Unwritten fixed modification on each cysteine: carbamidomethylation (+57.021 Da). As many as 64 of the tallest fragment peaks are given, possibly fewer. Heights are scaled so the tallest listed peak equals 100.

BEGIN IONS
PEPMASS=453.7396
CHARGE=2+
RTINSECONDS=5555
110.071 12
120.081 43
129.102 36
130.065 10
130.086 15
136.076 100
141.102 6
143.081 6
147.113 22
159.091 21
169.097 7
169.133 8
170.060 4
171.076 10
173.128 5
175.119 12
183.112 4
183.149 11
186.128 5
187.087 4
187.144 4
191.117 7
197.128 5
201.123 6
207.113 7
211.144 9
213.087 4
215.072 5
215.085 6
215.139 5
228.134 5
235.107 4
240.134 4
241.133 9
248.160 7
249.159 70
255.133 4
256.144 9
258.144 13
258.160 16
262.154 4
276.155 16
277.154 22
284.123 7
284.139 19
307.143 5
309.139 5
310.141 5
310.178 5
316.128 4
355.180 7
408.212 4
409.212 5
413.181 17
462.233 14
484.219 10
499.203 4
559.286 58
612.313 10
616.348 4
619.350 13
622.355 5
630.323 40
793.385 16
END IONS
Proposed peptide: LYAPWEK, 50% or IYAPWEK, 50%
Fragment assignments, taking the likeliest candidate: [(136.076, "imm Y"), (249.159, "a2"), (559.286, "y4"), (630.323, "y5"), (129.102, "y1-H2O"), (277.154, "b2"), (147.113, "y1"), (159.091, "imm W"), (284.139, "int(PW)"), (413.181, "int(PWE)"), (793.385, "y6"), (276.155, "y2"), (130.086, "y1-NH3"), (462.233, "y3"), (258.144, "y2-H2O"), (484.219, "int(APWE)"), (612.313, "y5-H2O"), (256.144, "int(PW-CO)"), (169.097, "int(AP)"), (207.113, "int(YA-CO)"), (141.102, "int(AP-CO)"), (235.107, "int(YA)"), (316.128, "int(WE)")]

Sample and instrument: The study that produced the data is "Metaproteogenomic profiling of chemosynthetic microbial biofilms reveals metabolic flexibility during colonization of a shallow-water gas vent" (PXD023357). Sample details: organism: microbial mat metagenome (Epsilon- and Gammaproteobacteria); material: filamentous microbial biofilm; setting: shallow-water marine gas vent, about 3 m depth; extract: total protein, Laemmli buffer and urea, in-gel trypsin digest; method: label-free nanoLC-MS/MS, C18, Q Exactive HF, data-dependent acquisition. Proteolytic enzyme: trypsin.